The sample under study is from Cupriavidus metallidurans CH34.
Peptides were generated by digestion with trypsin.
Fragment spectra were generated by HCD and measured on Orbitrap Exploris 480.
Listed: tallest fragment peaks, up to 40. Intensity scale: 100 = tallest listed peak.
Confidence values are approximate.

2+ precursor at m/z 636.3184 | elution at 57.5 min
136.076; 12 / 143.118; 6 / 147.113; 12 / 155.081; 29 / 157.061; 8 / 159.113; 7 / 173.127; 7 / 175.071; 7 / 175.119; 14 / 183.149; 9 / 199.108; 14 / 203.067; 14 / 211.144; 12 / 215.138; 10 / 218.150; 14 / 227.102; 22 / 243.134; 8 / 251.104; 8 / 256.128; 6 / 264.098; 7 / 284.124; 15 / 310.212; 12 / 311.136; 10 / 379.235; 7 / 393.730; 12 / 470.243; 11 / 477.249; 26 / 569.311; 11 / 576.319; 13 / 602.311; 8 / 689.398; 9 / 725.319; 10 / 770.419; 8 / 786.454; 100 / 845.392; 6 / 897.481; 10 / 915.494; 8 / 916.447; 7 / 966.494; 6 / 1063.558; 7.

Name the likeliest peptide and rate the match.
SDGPEPLVC(+57.02)VAK, probability 99%

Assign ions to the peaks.
y1	147.113
internal-GP	155.081
a2	175.071
internal-PL-CO	183.149
internal-PE-CO	199.108
b2	203.067
internal-PL	211.144
y2	218.150
internal-PE	227.102
internal-GPE	284.124
internal-PLV	310.212
y7(2+)	393.730
internal-PLVC(+57.02)	470.243
y4	477.249
internal-PLVC(+57.02)V	569.311
y5	576.319
y6	689.398
y7	786.454
y8-H2O	897.481
y8	915.494

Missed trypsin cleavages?
None were missed.

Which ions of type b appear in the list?
b2.